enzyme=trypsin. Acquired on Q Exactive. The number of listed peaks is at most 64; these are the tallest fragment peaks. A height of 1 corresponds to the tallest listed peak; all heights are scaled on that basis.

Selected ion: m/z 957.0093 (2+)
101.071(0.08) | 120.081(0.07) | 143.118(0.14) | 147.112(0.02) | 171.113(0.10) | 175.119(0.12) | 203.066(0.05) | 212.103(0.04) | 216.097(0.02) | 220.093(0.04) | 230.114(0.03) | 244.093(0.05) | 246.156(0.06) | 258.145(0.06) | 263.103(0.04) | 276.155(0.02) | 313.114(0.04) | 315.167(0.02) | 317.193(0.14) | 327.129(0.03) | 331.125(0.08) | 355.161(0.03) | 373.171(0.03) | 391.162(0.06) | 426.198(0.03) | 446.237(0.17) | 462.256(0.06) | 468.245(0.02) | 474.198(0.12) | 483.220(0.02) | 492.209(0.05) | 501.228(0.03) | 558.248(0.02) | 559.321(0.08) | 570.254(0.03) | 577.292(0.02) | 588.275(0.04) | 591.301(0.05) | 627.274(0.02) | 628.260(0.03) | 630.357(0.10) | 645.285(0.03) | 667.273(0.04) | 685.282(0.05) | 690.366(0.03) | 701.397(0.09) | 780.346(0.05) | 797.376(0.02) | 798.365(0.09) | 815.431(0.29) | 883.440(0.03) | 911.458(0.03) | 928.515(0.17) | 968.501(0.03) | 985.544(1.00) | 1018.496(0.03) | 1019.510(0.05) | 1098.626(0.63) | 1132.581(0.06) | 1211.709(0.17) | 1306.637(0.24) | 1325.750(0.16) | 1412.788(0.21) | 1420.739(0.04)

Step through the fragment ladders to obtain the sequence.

Charge 2+ and m/z 957.0093 put the neutral mass of the precursor at 1912.004 Da.

y fragments, read from the C-terminus, starting with one water and one proton (19.018):
y1 175.119: +156.101 = R
y2 246.156: +71.037 = A
y3 317.193: +71.037 = A
y4 446.237: +129.044 = E
y5 559.321: +113.084 = L/I
y6 630.357: +71.036 = A
y7 701.397: +71.040 = A
y8 815.431: +114.034 = N
y9 928.515: +113.084 = L/I
y10 985.544: +57.029 = G
y11 1098.626: +113.082 = L/I
y12 1211.709: +113.083 = L/I
y13 1325.750: +114.041 = N
y14 1412.788: +87.038 = S
Gap between the last y ion and the whole peptide (MH+): 500.22 = unidentified residues

b fragments, read from the N-terminus, starting with one proton (1.007):
b2 171.113: +170.106 = perhaps A + V, or G + L/I (order unknown)
b3 258.145: +87.032 = S
b4 373.171: +115.026 = D
b5 501.228: +128.057 = Q

Reading, N- to C-terminus: [170.106 Da]SDQSNLLGLNAALEAAR (unresolved stretches are given as masses). Leu and Ile weigh the same, so both are written L.

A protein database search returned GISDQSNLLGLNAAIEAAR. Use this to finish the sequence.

GI weighs 170.106, for the gap of 170.106.
The whole peptide comes to 1912.001 Da, against 1912.004 measured.

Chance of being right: 99%
Identified fragments: 175.12 is y(1), 246.16 is y(2), 317.19 is y(3), 446.24 is y(4), 559.32 is y(5), 630.36 is y(6), 701.40 is y(7), 815.43 is y(8), 928.52 is y(9), 985.54 is y(10), 1098.63 is y(11), 1211.71 is y(12), 1325.75 is y(13), 1412.79 is y(14), 171.11 is b(2), 258.15 is b(3), 373.17 is b(4), 501.23 is b(5), 355.16 is b(4)-H2O, 483.22 is b(5)-H2O, 570.25 is b(6)-H2O, 685.28 is b(7)-NH3, 797.38 is b(8)-H2O, 798.37 is b(8)-NH3, 143.12 is a(2), 203.07 is SD internal, 216.10 is QS internal, 244.09 is DQ internal, 313.11 is SDQ-H2O internal, 315.17 is SNL internal, 331.13 is SDQ internal, 101.07 is Imm-Q